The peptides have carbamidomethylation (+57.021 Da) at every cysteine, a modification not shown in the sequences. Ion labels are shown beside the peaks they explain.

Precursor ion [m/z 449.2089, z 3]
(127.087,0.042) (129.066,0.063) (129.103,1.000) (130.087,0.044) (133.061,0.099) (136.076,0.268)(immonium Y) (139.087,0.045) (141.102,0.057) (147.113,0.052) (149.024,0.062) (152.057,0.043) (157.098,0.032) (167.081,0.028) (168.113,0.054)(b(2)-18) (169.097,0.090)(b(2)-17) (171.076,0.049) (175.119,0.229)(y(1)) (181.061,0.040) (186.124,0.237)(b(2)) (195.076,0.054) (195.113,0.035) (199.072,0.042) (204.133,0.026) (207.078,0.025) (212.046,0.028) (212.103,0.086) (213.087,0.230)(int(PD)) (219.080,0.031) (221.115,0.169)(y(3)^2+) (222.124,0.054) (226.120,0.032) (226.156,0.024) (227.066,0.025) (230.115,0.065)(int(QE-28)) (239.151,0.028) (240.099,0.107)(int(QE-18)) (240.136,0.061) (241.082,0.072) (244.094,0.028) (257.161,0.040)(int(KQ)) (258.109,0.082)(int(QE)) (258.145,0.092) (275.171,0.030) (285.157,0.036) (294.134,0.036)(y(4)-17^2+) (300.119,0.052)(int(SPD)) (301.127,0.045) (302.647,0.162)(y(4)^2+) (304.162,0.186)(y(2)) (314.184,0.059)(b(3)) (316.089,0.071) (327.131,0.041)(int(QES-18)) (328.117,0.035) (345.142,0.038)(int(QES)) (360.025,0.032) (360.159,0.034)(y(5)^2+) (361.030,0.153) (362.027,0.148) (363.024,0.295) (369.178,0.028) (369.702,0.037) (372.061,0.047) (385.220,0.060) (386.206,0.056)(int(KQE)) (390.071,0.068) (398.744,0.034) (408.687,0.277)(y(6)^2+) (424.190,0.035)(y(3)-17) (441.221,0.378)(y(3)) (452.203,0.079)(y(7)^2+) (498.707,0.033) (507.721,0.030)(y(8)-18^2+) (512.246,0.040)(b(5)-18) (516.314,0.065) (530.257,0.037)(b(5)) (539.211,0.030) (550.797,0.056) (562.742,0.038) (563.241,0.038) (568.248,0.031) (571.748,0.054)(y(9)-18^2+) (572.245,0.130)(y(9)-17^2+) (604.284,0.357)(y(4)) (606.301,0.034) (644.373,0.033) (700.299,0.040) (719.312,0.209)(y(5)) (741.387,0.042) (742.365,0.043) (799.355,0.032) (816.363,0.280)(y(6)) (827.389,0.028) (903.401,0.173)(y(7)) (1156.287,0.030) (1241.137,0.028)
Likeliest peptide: GKQESPDYHER
Probability correct: 99%
PTMs: none | Elemental formula: C56H84N18O21 | Theoretical neutral mass: 1344.6058 Da | Protein match: Cysteine sulfinic acid decarboxylase (CSAD, Q9Y600) | Protein's organism: Homo sapiens | Measured neutral mass: 1344.605 Da

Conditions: The biological material was derived from Homo sapiens. Sample details: material: subcutaneous abdominal adipose tissue; clinical group: morbid obesity; time: baseline (at surgery). Cleaved with trypsin. Tandem mass spectra were obtained on Q Exactive HF by means of HCD fragmentation.